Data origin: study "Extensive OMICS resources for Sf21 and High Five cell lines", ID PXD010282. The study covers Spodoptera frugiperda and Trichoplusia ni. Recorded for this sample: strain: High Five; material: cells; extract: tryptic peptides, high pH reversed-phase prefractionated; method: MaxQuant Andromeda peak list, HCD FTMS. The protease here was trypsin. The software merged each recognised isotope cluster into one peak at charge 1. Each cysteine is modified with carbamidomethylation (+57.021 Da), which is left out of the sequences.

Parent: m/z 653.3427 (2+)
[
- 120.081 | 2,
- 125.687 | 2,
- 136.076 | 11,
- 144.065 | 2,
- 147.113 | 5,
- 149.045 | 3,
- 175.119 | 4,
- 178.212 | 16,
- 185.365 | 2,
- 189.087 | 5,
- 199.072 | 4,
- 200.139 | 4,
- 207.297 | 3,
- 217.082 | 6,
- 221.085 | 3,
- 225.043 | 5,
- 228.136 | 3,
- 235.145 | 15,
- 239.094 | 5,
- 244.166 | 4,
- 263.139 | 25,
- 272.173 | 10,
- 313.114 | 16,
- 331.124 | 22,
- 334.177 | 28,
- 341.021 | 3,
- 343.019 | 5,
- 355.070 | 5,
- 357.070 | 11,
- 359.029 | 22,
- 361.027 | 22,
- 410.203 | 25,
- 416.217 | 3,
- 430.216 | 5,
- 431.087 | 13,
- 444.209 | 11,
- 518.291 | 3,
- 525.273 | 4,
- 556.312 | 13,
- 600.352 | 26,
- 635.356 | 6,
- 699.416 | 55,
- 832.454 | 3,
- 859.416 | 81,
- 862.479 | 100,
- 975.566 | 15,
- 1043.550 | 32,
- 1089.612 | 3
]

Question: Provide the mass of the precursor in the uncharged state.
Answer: It comes to 1304.671 Da, via (m/z − 1.00728) × 2.

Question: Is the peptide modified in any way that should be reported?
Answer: No, there is none to report.

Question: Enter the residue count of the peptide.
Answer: It contains 11 residues.

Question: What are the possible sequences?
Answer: DTNLYVTNLPR
Confidence: 99%
Close rivals: none in contention

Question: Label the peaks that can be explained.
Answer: 136.076 immonium Y, 175.119 y(1), 189.087 a(2), 199.072 b(2)-18, 200.139 internal NL-28, 217.082 b(2), 228.136 internal NL, 235.145 internal YV-28, 263.139 internal YV, 272.173 y(2), 313.114 b(3)-18, 331.124 b(3), 416.217 a(4), 444.209 b(4), 600.352 y(5), 699.416 y(6), 862.479 y(7), 975.566 y(8), 1089.612 y(9)

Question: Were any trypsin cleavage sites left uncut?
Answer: No missed cleavages.

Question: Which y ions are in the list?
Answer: y1, y2, y5, y6, y7, y8 and y9.

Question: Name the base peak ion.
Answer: Assignment for m/z 862.479: y(7), i.e. the last 7 residues (YVTNLPR), charge 1+.